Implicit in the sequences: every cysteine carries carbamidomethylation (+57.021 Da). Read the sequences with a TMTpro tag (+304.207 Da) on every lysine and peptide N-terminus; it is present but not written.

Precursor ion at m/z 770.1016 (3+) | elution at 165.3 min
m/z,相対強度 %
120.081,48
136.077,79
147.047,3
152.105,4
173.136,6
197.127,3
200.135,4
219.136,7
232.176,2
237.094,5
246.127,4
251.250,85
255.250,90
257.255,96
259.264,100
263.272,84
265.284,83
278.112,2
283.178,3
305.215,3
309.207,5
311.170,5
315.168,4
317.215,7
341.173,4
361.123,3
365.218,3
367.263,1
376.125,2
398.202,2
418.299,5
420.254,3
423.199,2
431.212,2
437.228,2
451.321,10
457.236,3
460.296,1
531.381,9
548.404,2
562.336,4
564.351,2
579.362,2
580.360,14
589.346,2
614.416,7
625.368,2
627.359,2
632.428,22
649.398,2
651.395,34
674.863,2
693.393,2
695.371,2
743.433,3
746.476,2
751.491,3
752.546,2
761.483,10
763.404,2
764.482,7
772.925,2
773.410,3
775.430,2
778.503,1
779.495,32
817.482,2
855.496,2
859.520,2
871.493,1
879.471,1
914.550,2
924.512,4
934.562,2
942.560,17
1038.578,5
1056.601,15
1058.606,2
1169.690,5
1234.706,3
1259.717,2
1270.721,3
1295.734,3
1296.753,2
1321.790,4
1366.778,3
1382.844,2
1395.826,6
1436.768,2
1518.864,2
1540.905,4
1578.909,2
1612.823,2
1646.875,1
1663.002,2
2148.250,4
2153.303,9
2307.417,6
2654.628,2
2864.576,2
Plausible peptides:
- LLTFYNLTNCIAEK (99%)
Formula: C93[13C]14H172N20[15N]4O29S | Calculated mass: 2307.2794 Da | Precursor mass error: +1.6 ppm | Matched intensity: 31% | Cleavages seen: 13 of 13 | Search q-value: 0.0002 | Precursor neutral mass: 2307.283 Da
Ions assigned: 136.077 = Imm-Y; 120.081 = Imm-F; 651.395 = y3+; 779.495 = b4+; 632.428 = b3+; 942.560 = b5+; 1056.601 = b6+; 580.360 = y2+; 451.321 = y1+; 761.483 = b4-H2O+; 531.381 = b2+; 614.416 = b3-H2O+; 764.482 = y4+; 1169.690 = b7+; 418.299 = b1+; 924.512 = y5+; 1270.721 = b8+; 1366.778 = b9-H2O+; 305.215 = cleaved tag; 376.125 = int(TNC); 746.476 = y4-H2O+; 674.863 = y9-H2O++

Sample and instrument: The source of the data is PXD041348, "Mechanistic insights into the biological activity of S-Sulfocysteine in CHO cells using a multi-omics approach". The sample comes from Cricetulus griseus. Recorded for this sample: run type: fraction series; strain: CHO-K1 GS; material: cells; extract: tryptic peptides, high pH reversed-phase fraction; fraction: fraction 4. Peptides were generated by digestion with trypsin. Measurements were performed with timsTOF Pro as the instrument.